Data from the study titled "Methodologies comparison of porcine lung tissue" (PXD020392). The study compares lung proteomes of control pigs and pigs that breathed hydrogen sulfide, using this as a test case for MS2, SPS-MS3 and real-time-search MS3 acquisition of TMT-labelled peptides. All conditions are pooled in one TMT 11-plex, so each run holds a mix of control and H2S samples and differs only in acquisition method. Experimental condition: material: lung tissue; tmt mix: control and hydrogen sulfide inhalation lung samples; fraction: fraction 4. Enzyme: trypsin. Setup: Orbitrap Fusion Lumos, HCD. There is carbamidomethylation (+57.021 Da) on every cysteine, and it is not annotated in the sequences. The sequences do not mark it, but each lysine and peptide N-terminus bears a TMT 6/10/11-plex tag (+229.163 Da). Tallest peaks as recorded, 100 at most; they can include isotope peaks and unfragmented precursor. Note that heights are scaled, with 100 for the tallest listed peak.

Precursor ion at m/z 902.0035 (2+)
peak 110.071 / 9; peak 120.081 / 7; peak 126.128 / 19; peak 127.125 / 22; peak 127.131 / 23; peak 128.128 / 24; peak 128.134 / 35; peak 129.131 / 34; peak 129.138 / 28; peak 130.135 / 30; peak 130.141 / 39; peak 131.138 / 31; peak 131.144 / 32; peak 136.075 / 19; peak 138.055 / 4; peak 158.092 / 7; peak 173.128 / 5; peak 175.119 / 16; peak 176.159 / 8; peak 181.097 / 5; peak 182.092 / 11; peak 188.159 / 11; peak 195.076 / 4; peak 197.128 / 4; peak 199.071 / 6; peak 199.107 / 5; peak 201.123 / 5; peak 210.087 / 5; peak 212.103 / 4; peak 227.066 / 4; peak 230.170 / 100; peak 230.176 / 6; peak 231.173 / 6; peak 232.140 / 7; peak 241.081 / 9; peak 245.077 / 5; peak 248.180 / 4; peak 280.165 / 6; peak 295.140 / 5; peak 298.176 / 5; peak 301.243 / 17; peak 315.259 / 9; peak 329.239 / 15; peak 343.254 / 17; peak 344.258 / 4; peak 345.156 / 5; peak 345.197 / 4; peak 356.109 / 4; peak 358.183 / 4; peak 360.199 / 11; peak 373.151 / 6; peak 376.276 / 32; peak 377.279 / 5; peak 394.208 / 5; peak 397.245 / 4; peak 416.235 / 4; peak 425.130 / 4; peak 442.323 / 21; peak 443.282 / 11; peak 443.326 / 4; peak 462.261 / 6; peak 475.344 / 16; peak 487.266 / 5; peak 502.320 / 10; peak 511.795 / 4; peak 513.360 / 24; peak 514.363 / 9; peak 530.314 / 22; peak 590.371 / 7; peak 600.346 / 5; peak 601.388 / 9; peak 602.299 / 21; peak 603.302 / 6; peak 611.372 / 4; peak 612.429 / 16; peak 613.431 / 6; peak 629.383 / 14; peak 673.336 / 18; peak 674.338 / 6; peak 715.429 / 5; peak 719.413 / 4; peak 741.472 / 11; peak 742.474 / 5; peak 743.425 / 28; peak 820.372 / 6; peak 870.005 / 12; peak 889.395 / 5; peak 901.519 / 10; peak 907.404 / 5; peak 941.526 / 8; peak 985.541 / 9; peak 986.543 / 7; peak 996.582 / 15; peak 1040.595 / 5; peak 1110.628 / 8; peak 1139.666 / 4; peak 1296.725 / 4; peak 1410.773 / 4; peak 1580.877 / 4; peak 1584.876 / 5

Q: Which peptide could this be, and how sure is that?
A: VNSVNPTVVLTAM(ox)GR
Confidence in the match: 0.99

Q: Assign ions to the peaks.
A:
m/z 126.128: tag reporter
m/z 127.125: tag reporter
m/z 127.131: tag reporter
m/z 128.128: tag reporter
m/z 128.134: tag reporter
m/z 129.131: tag reporter
m/z 129.138: tag reporter
m/z 130.135: tag reporter
m/z 130.141: tag reporter
m/z 131.138: tag reporter
m/z 131.144: tag reporter
m/z 158.092: y1-17
m/z 175.119: y1
m/z 230.170: cleaved tag
m/z 231.173: cleaved tag iso1
m/z 232.140: y2
m/z 280.165: internal-PTV-18
m/z 298.176: internal-PTV
m/z 301.243: a1
m/z 329.239: b1
m/z 397.245: internal-PTVV
m/z 443.282: b2
m/z 487.266: y5-64
m/z 502.320: a3
m/z 530.314: b3
m/z 600.346: y6-64
m/z 601.388: a4
m/z 611.372: b4-18
m/z 629.383: b4
m/z 715.429: a5
m/z 743.425: b5
m/z 870.005: precursor-64^2
m/z 941.526: b7
m/z 996.582: y10-64
m/z 1040.595: b8
m/z 1110.628: y11-64
m/z 1139.666: b9
m/z 1296.725: y13-64
m/z 1410.773: y14-64

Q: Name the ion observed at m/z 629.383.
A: The peak at m/z 629.383 comes from b4, that is, the first 4 residues (VNSV), charge 1+.